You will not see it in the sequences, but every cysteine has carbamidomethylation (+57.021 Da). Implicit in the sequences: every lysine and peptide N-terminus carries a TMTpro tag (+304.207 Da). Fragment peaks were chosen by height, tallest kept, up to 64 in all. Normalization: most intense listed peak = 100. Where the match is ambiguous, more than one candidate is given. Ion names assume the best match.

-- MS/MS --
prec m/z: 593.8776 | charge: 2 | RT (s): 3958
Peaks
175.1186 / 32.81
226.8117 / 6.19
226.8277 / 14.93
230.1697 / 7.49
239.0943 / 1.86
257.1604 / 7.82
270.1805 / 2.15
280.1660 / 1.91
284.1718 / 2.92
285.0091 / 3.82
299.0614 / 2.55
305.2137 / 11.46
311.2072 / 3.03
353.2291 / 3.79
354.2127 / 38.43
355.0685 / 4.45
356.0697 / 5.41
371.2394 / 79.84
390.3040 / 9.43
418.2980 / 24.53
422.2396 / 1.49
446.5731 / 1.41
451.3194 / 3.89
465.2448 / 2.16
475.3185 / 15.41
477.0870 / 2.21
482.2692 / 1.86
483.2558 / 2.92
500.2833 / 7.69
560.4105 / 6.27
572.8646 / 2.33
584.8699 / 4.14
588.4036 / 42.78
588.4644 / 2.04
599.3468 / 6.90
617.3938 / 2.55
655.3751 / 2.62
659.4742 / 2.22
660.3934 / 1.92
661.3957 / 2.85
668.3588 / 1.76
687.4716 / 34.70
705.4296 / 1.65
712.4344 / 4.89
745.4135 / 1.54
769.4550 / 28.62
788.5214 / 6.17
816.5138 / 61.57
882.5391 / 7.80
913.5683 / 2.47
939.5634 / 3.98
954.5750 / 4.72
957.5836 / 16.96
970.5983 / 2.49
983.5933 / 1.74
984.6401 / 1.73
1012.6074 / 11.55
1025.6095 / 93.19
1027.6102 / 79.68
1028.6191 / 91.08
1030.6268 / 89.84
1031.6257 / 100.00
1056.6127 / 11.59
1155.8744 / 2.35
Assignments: 175.1186 y(1) +R, 371.2394 y(3) +PV, 500.2833 y(4) +E, 599.3468 y(5) +V, 712.4344 y(6) +L, 769.4550 y(7) +G, 418.2980 b(1) +L, 475.3185 b(2) +G, 588.4036 b(3) +L, 687.4716 b(4) +V, 816.5138 b(5) +E, 913.5683 b(6) +P, 257.1604 y(2)-NH3, 353.2291 y(3)-H2O, 354.2127 y(3)-NH3, 482.2692 y(4)-H2O, 483.2558 y(4)-NH3, 390.3040 a(1), 560.4105 a(3), 659.4742 a(4), 788.5214 a(5), 584.8699 precursor-H2O++, 270.1805 internal GLV, 305.2137 cleaved tag
Sequence: LGLVEPVR - 99%
Modified residues: only the fixed ones | Calculated mass: 1185.7406 Da | Explained intensity: 42% | Backbone bonds with an ion: 7 of 7 | Protein: GMP synthase [glutamine-hydrolyzing] (guaA, Q6MLD2) | Position in protein: 351-358 | Species: Bdellovibrio bacteriovorus | Observed mass: 1185.741 Da | Order taken from the database: none

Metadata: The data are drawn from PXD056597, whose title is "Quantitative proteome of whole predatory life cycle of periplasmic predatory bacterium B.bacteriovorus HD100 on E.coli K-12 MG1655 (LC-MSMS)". The sample was prepared from Bdellovibrio bacteriovorus HD100. Recorded for this sample: strain: HD100 and K-12 MG1655; material: cell pellet; genotype: wild type; medium: Ca/HEPES buffer. The digest was prepared with trypsin. Measured on Orbitrap Fusion Lumos.